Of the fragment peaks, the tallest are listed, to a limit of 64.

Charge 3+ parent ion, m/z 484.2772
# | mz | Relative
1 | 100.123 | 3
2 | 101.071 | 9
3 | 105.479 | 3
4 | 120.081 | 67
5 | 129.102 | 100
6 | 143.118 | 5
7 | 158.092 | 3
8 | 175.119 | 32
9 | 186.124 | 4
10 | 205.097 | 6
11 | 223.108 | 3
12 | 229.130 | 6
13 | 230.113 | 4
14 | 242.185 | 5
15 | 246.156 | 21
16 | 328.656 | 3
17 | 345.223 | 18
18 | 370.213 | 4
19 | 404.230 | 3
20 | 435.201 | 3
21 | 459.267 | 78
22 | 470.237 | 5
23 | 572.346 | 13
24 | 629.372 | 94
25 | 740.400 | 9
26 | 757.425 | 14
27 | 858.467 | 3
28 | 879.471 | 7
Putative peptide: IKFGFTQGLNVAR
Confidence: confident, 98%
PTMs: none; Formula: C67H107N19O17; Error: +0.4 ppm; Share of listed intensity explained: 75%; Cleavages seen: 9 of 12; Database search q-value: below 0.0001; Protein match: Luciferase-like monooxygenase family protein (NVIE_015060, A0A060HKE5); Position in protein: 3-15; Order not shown by the fragments: I1-K2, F3-F5
Matched peaks:
| m/z | ion |
|---|---|
| 101.07 | imm(Q) |
| 120.08 | imm(F) |
| 158.09 | y1-NH3 |
| 175.12 | y1 |
| 186.12 | b3-H2O^2+ |
| 205.10 | internal FG |
| 229.13 | y2-NH3 |
| 230.11 | internal TQ |
| 242.19 | b2 |
| 246.16 | y2 |
| 345.22 | y3 |
| 459.27 | y4 |
| 572.35 | y5 |
| 629.37 | y6 |
| 740.40 | y7-NH3 |
| 757.43 | y7 |
| 858.47 | y8 |
| 879.47 | b8 |

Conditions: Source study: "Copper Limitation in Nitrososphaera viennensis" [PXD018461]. Sample from Nitrososphaera viennensis EN76. The sample: strain: EN76; material: cells; treatment: copper limitation (TETA chelator); time: 13 days; extract: TRIzol protein extract. The peptides come from proteins digested with trypsin. Analysis was carried out on Q Exactive Plus. Peaks come from MaxQuant's processed lists, in which most multiply charged fragments are given as 1+.